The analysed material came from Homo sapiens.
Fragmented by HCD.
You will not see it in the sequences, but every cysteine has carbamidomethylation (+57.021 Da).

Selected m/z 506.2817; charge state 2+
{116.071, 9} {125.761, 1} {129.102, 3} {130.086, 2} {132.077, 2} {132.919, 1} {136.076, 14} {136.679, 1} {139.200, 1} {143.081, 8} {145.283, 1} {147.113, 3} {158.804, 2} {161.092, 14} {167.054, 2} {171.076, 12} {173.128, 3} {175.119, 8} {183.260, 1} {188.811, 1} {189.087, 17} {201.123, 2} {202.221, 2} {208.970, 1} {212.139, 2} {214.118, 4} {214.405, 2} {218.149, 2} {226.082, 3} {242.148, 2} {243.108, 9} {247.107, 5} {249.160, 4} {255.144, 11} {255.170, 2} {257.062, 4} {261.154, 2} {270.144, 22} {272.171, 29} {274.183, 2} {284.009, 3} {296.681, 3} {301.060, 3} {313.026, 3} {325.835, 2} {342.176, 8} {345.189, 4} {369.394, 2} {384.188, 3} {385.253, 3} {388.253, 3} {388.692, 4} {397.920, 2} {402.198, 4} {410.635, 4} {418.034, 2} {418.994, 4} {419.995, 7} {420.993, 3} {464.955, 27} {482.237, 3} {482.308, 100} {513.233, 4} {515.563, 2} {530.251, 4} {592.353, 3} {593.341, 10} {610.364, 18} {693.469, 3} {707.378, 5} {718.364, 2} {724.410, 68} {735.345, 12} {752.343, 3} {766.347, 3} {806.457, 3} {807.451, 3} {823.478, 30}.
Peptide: STVNQPIPR
Match probability: 99%
Theoretical neutral mass: 1010.5509 Da | Error: -2.0 ppm | Explained intensity: 66% | Protein: RCC1 and BTB domain-containing protein 2 (RCBTB2, O95199) | Residues: 188-196
Annotated peaks: 161.092 a2, 171.076 b2-H2O, 173.128 int. TV-CO, 175.119 y1, 189.087 b2, 201.123 int. TV, 214.118 int. VN, 243.108 int. NQ, 255.144 y2-NH3, 270.144 b3-H2O, 272.171 y2, 342.176 int. VNQ, 384.188 b4-H2O, 385.253 y3, 402.198 b4, 482.308 y4, 513.233 b5-NH3, 530.251 b5, 593.341 y5-NH3, 610.364 y5, 707.378 y6-NH3, 724.410 y6, 806.457 y7-NH3, 823.478 y7